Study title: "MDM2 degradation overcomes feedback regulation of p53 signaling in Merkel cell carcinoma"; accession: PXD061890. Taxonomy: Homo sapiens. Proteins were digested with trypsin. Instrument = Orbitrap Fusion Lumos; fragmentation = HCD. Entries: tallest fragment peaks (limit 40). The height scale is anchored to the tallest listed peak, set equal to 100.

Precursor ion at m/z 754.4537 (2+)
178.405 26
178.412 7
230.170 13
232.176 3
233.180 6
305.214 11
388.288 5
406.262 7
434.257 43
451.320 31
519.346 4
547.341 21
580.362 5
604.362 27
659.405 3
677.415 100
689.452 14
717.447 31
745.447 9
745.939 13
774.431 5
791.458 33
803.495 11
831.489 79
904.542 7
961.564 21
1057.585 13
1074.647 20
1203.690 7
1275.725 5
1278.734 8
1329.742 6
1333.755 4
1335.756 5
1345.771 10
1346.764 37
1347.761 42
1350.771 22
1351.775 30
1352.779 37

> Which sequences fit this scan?
(+304.21)-ELGLNPEK(+304.21) - secure

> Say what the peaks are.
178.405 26 none
178.412 7 none
230.170 13 none
232.176 3 none
233.180 6 none
305.214 11 tag ion
388.288 5 none
406.262 7 a1
434.257 43 b1
451.320 31 y1
519.346 4 a2
547.341 21 b2
580.362 5 y2
604.362 27 b3
659.405 3 y3-H2O
677.415 100 y3
689.452 14 a4
717.447 31 b4
745.447 9 prec-H2O²⁺
745.939 13 prec-NH3²⁺
774.431 5 y4-NH3
791.458 33 y4
803.495 11 a5
831.489 79 b5
904.542 7 y5
961.564 21 y6
1057.585 13 b7
1074.647 20 y7
1203.690 7 none
1275.725 5 none
1278.734 8 none
1329.742 6 none
1333.755 4 none
1335.756 5 none
1345.771 10 none
1346.764 37 none
1347.761 42 none
1350.771 22 none
1351.775 30 none
1352.779 37 none

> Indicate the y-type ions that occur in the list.
y1, y2, y3, y4, y5, y6 and y7.

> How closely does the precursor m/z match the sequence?
Referenced to the computed m/z of 754.4524, the error is +1.7 ppm.

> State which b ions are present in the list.
b1, b2, b3, b4, b5 and b7.